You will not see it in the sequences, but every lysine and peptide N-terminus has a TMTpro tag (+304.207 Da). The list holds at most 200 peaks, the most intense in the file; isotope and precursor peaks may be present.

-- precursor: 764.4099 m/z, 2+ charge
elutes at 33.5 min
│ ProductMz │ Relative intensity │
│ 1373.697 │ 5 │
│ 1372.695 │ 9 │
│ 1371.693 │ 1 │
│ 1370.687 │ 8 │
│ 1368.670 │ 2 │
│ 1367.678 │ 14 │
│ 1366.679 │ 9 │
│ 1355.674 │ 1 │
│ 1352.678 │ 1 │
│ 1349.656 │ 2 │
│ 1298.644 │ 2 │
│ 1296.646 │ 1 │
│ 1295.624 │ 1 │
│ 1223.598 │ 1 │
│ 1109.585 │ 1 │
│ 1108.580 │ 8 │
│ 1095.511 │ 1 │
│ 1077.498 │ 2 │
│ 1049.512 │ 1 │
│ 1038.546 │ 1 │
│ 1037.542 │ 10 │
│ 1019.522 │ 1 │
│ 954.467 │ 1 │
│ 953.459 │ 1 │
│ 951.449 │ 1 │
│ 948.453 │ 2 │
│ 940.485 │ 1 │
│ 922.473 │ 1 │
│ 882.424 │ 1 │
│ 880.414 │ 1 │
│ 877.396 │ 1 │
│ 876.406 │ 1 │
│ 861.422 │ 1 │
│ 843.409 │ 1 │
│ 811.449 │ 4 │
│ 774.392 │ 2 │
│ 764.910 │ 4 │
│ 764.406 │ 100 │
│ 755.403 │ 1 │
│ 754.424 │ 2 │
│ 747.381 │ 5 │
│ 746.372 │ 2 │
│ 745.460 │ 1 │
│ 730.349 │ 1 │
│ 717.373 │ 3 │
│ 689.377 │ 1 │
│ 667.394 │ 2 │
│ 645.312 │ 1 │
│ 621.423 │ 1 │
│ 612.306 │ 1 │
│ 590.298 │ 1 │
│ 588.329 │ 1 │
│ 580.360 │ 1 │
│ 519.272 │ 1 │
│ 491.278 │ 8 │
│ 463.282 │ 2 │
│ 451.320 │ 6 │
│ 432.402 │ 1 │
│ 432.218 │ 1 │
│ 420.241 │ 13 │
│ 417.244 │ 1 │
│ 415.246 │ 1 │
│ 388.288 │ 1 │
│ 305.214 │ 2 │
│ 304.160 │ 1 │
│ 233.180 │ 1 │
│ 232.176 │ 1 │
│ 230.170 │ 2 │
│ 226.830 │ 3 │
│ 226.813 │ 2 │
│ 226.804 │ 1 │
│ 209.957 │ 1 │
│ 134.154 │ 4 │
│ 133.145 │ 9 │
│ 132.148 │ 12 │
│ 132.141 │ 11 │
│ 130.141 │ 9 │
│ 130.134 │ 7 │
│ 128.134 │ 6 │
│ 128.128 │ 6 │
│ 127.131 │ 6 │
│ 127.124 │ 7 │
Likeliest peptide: DAPEGSSEK, secure, 99%
Mods: only the fixed ones
Elemental formula: C52[13C]14H108N12[15N]4O24
Calculated mass: 1526.8073 Da
Precursor error: -1.4 ppm
Bonds covered: 8 of 8
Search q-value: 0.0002
Species: Bdellovibrio bacteriovorus
Order not fixed by the main ion series: none
Marked peaks:
  764.406 p 2+
  420.241 b1
  132.148 reporter ion
  132.141 reporter ion
  1037.542 y7
  133.145 reporter ion
  130.141 reporter ion
  1108.580 y8
  491.278 b2
  130.134 reporter ion
  127.124 reporter ion
  127.131 reporter ion
  128.128 reporter ion
  451.320 y1
  128.134 reporter ion
  811.449 y5
  134.154 reporter ion
  764.910 p 2+ 13C
  717.373 b4
  305.214 whole tag
  667.394 y3
  1077.498 b8
  948.453 b7
  463.282 a2
  774.392 b5
  754.424 y4
  755.403 p-H2O 2+
  519.272 y7 2+
  861.422 b6
  580.360 y2
  1038.546 y7 13C
  940.485 y6
  588.329 b3
  1109.585 y8 13C
  689.377 a4
  922.473 y6-H2O
  843.409 b6-H2O
  1019.522 y7-H2O

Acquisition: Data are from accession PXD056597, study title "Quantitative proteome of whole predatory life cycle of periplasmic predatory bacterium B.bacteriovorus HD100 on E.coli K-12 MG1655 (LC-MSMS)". The sample was prepared from Bdellovibrio bacteriovorus HD100. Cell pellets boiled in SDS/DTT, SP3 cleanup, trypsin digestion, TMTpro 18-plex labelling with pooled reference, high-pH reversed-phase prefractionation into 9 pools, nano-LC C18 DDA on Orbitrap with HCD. Sample conditions: strain: HD100 and K-12 MG1655; material: cell pellet; genotype: wild type; medium: Ca/HEPES buffer. The digestion used trypsin. Mass spectrometer: Orbitrap Fusion Lumos.